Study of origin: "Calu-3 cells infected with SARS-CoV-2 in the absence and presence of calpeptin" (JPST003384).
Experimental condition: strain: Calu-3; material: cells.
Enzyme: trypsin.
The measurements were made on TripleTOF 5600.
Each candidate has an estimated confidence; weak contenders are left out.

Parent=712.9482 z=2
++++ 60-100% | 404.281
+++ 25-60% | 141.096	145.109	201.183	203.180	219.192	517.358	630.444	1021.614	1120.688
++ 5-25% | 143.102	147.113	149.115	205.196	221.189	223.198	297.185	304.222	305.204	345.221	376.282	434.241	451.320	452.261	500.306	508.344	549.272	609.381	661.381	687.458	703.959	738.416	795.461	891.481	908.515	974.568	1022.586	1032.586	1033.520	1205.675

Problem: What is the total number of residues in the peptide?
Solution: 8 residues long.

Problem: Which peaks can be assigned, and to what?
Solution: 404.28 is b1 | 517.36 is b2 | 1021.61 is y7 | 630.44 is b3 | 451.32 is y1 | 795.46 is y5 | 908.52 is y6 | 376.28 is a1 | 609.38 is y3 | 703.96 is precursor-H2O++ | 687.46 is b4 | 508.34 is y2 | 738.42 is y4 | 974.57 is b7

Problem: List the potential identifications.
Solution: [+304.2054]-VLLGETGK[+304.2054]
Conf.: 0.99

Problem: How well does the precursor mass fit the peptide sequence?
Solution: Using the theoretical m/z of 712.9503, one obtains an error of -2.9 ppm.

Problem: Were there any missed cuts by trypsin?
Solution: Count: 0.

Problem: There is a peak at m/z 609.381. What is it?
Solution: m/z 609.381 is due to y3, that is, the last 3 residues (TGK), charge 1+.

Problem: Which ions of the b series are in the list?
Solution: b1, b2, b3, b4 and b7.